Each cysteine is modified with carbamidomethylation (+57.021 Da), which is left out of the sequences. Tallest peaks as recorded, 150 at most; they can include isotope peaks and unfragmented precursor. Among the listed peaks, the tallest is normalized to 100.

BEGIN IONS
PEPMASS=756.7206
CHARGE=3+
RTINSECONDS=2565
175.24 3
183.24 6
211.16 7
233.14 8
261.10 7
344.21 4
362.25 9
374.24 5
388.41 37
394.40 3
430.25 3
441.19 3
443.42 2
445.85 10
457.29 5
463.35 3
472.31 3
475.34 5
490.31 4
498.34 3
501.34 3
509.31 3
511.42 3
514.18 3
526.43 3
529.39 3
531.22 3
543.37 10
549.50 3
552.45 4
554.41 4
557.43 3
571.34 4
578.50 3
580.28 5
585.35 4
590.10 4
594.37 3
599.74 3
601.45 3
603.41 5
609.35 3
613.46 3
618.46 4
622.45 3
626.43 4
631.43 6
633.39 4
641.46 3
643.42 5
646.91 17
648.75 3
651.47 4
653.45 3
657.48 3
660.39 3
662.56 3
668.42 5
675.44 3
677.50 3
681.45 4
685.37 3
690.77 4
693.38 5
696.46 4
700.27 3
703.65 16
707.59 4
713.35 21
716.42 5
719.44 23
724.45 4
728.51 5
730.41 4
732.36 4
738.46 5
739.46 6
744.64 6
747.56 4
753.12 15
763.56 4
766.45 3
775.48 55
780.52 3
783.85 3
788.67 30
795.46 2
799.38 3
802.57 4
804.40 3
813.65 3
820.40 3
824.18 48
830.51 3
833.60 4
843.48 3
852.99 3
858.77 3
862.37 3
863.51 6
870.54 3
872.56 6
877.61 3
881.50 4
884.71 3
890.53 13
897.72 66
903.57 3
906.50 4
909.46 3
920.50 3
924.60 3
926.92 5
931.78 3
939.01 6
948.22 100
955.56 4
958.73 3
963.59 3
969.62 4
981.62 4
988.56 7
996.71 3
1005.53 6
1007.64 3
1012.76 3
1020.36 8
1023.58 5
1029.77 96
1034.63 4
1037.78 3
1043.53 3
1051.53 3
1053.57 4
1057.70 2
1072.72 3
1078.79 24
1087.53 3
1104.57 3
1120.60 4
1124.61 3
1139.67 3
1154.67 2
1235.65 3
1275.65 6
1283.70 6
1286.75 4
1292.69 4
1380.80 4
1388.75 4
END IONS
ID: LPYTFAAVLGMVDDPAFRER, probability 0.99
Mods: none; Molecular formula: C104H158N26O29S; Calculated monoisotopic mass: 2267.1409 Da; Precursor mass error: -0.4 ppm; Matched intensity: 55%; Bond coverage: 15 of 19; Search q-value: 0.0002; Measured neutral mass: 2267.140 Da
Peak annotations:
- y17++, 948.22
- y18++, 1029.77
- y16++, 897.72
- y6+, 775.48
- y15++, 824.18
- y6++, 388.41
- y14++, 788.67
- y19+++, 719.44
- y19-H2O+++, 713.35
- y11++, 646.91
- y12++, 703.65
- y13++, 753.12
- y7+, 890.53
- y7++, 445.85
- b2+, 211.16
- b8+, 863.51
- y8+, 1005.53
- b6+, 693.38
- b4+, 475.34
- b3+, 374.24
- y11+, 1292.69
- b5+, 622.45
- y1+, 175.24
- y9+, 1104.57
- y10+, 1235.65

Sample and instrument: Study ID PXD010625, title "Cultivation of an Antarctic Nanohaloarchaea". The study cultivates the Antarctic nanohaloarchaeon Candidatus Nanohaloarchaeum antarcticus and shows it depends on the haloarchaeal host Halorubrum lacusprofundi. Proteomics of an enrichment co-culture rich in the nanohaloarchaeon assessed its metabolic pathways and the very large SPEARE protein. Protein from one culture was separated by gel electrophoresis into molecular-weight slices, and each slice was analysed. Recorded for this sample: run type: fraction series; organism: Candidatus Nanohaloarchaeum antarcticus with Halorubrum lacusprofundi (enrichment co-culture); material: cells (whole cell protein extract); extract: SDS-PAGE gel slice, in-gel trypsin digest; fraction: gel slice 52-95 kDa. Digestion protease: trypsin. Run on Orbitrap Fusion Lumos. Fragment m/z values are accurate only to about 0.5.